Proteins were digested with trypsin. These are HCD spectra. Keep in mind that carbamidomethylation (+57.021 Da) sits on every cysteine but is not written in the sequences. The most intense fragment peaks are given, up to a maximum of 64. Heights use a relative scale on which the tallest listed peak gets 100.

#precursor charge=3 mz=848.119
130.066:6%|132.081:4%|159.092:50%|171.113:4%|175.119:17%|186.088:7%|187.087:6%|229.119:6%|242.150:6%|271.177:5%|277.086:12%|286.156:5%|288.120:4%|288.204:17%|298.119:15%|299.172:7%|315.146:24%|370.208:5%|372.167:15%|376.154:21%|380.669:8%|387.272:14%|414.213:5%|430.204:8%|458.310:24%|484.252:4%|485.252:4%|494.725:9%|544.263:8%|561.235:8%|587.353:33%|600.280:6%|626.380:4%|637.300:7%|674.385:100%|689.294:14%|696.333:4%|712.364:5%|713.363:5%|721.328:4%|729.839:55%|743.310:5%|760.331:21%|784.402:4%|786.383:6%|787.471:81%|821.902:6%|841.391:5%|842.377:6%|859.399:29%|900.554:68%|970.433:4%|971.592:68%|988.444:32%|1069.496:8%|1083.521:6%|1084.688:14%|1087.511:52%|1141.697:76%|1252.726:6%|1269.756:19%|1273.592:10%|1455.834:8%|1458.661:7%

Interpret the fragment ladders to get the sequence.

From precursor m/z 848.119 and charge 3+, the neutral mass comes to 2541.335 Da.

Series: y; read from: C-terminus; start: water plus a proton (19.018):
y1 175.119: +156.101 = R
y2 288.204: +113.085 = L/I
y3 387.272: +99.068 = V
y4 458.310: +71.038 = A
y5 587.353: +129.043 = E
y6 674.385: +87.032 = S
y7 787.471: +113.086 = L/I
y8 900.554: +113.083 = L/I
y9 971.592: +71.038 = A
y11 1141.697: +170.105 = a gap, perhaps A + V, or G + L/I
y12 1269.756: +128.059 = Q
y13 1455.834: +186.078 = W
From the final y ion to the whole peptide (MH+): 1086.51 = a gap that this step does not resolve

From a start of one proton (1.007), the b ions read from the N-terminal end:
b2 277.086: +276.079 = a gap, perhaps E + M(+15.99)
b3 376.154: +99.068 = V
b5 561.235: +185.081 = a gap, perhaps A + N, or G + Q
b6 689.294: +128.059 = Q
b7 760.331: +71.037 = A
b8 859.399: +99.068 = V
b9 988.444: +129.045 = E
b10 1087.511: +99.067 = V
b11 1273.592: +186.081 = W
b13 1458.661: +185.069 = a gap, perhaps A + N, or G + Q

b 1458.661 plus y 1141.697 differs from the neutral mass plus two protons by 57.01 = G
b 1458.661 plus y 971.592 differs from the neutral mass plus two protons by 113.10 = L/I

Putting the steps together: <gap 276.079>V<gap 185.081>QAVEVWQGLALLSEAVLR. This is not a full sequence. Any L could be I.

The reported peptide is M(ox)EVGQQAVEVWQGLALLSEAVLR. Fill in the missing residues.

276.079 Da is M(ox)E, whose residues add up to 276.078.
185.081 Da is GQ, whose residues add up to 185.080.
Its calculated mass is 2541.326 Da, and the precursor gives 2541.335.

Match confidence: 99%
Fragment annotation: 175.119 (y1), 288.204 (y2), 387.272 (y3), 458.310 (y4), 587.353 (y5), 674.385 (y6), 787.471 (y7), 900.554 (y8), 971.592 (y9), 1141.697 (y11), 1269.756 (y12), 1455.834 (y13), 277.086 (b2), 376.154 (b3), 561.235 (b5), 689.294 (b6), 760.331 (b7), 859.399 (b8), 988.444 (b9), 1087.511 (b10), 1273.592 (b11), 1458.661 (b13), 271.177 (y2-NH3), 1252.726 (y12-NH3), 626.380 (y12-H2O++), 696.333 (b7-CH4SO), 743.310 (b7-NH3), 841.391 (b8-H2O), 842.377 (b8-NH3), 970.433 (b9-H2O), 1069.496 (b10-H2O), 171.113 (internal AV), 186.088 (internal GQ), 229.119 (internal EV), 242.150 (internal GLA), 286.156 (internal VW), 288.120 (internal SEA), 299.172 (internal QAV), 315.146 (internal WQ), 370.208 (internal QGLA), 372.167 (internal WQG), 414.213 (internal VWQ), 485.252 (internal WQGL), 159.092 (imm. W)